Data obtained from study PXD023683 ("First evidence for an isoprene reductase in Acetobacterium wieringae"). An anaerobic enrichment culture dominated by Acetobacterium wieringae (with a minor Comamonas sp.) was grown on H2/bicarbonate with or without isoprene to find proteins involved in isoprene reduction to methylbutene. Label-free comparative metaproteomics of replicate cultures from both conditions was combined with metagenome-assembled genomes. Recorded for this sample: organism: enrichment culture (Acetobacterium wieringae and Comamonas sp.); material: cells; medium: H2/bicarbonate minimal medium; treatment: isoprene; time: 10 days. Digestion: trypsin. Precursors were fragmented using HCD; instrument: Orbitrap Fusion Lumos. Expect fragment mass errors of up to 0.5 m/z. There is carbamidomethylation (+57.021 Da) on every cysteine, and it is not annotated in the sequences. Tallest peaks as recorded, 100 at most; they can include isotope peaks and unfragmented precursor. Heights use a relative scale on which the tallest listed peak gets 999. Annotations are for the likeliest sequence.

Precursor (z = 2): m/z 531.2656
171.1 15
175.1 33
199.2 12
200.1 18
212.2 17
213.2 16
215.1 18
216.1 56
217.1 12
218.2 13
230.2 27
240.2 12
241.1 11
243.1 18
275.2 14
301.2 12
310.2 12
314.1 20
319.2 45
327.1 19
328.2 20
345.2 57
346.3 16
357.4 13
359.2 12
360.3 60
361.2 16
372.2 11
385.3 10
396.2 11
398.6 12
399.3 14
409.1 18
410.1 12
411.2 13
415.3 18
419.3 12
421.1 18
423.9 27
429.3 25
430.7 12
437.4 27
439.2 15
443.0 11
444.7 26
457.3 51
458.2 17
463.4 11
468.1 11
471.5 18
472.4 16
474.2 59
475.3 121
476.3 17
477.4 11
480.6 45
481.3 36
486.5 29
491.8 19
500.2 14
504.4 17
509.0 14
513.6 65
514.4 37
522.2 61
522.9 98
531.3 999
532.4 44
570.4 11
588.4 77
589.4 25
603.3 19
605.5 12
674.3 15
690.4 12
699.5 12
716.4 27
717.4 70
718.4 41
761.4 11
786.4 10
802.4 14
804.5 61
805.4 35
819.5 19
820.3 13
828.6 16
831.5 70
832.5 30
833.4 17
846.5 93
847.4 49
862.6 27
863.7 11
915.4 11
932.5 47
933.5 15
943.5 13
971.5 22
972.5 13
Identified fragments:
- 475.3: y4
- 846.5: y7
- 588.4: y5
- 717.4: y6
- 522.2: prec-H2O^2
- 360.3: y3
- 474.2: b4
- 345.2: b3
- 216.1: b2
- 847.4: y7 isotope
- 718.4: y6 isotope
- 175.1: y1
- 423.9: y7^2
- 589.4: y5 isotope
- 328.2: b3-NH3
- 327.1: b3-H2O
- 476.3: y4 isotope
- 361.2: y3 isotope
- 943.5: y8-NH3
- 199.2: b2-NH3
Candidate: TNEELN(+0.98)GKR (prob. 0.95)
Molecular formula: C42H72N14O18; Precursor mass error: +1.6 ppm; Share of listed intensity explained: 26%; Backbone bonds with an ion: 6 of 8; Observed mass: 1060.517 Da